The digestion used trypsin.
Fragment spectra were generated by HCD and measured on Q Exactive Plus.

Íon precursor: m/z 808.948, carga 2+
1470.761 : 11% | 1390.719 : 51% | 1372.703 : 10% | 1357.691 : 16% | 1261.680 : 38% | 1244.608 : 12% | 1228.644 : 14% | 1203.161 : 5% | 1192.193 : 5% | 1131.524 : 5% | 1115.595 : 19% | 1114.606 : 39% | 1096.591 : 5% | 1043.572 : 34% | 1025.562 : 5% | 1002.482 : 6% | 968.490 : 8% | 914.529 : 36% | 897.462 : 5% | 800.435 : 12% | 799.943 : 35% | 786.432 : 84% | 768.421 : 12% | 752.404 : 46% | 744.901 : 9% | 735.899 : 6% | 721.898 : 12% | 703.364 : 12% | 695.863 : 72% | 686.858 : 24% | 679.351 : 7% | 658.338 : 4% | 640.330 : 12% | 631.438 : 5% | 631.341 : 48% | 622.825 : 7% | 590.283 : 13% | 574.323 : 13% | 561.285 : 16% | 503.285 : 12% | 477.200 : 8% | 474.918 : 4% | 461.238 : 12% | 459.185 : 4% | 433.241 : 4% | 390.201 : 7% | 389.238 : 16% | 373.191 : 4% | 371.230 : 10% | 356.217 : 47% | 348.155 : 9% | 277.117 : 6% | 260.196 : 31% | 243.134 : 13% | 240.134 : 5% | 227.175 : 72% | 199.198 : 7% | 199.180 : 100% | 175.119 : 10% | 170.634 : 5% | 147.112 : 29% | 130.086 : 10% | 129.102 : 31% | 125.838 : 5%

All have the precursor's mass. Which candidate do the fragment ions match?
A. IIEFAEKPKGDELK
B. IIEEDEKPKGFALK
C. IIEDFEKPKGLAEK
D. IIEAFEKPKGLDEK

Answer A: IIEFAEKPKGDELK. b and y ions matched to peaks: 22 for A, 13 for B, 10 for C and 16 for D.

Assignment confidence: near certain
Peak annotations: 147.112: y_1; 260.196: y_2; 389.238: y_3; 561.285: y_5; 786.432: y_7; 914.529: y_8; 1043.572: y_9; 1114.606: y_10; 1261.680: y_11; 631.341: y_11^2+; 1390.719: y_12; 695.863: y_12^2+; 752.404: y_13^2+; 227.175: b_2; 356.217: b_3; 503.285: b_4; 574.323: b_5; 703.364: b_6; 1228.644: b_11; 1357.691: b_12; 679.351: b_12^2+; 735.899: b_13^2+; 129.102: y_1-18; 130.086: y_1-17; 371.230: y_3-18; 768.421: y_7-18; 1025.562: y_9-18; 622.825: y_11-17^2+; 1372.703: y_12-18; 686.858: y_12-18^2+; 1096.591: b_10-17; 199.180: a_2; 799.943: parent-18^2+; 800.435: parent-17^2+; 243.134: int IE; 277.117: int EF; 348.155: int EFA; 390.201: int IEF; 461.238: int IEFA; 640.330: int PKGDEL